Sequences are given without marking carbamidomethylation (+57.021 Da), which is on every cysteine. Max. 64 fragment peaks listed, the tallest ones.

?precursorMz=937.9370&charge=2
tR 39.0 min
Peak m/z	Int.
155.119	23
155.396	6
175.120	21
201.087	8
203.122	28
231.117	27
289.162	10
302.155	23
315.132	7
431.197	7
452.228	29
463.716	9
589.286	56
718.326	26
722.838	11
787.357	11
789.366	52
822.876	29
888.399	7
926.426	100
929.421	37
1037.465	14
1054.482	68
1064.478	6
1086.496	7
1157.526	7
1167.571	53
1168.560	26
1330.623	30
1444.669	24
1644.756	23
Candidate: VMAENYLQHAEHYNR (prob. 0.99)
PTMs: none
Intensity explained: 92%
Cleavages seen: 14 of 14
Protein: DUF4167 domain-containing protein (BruAb1_1844, Q57B26)
Observed mass: 1873.859 Da
Annotated peaks: 175.120 y1, 201.087 internal-AE, 203.122 a2, 231.117 b2, 289.162 y2, 302.155 b3, 315.132 internal-AEN, 431.197 b4, 452.228 y3, 463.716 y7++, 589.286 y4, 718.326 y5, 722.838 y11++, 787.357 y12++, 789.366 y6, 822.876 y13++, 888.399 y14++, 926.426 y7, 929.421 p-NH3++, 1037.465 y8-NH3, 1054.482 y8, 1086.496 b9, 1157.526 b10, 1167.571 y9, 1330.623 y10, 1444.669 y11, 1644.756 y13

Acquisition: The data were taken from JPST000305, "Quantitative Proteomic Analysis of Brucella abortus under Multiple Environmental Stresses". Origin (species): Brucella abortus. Recorded for this sample: strain: 104-M; material: cells. Digestion: trypsin. Measurements were performed with Q Exactive as the instrument.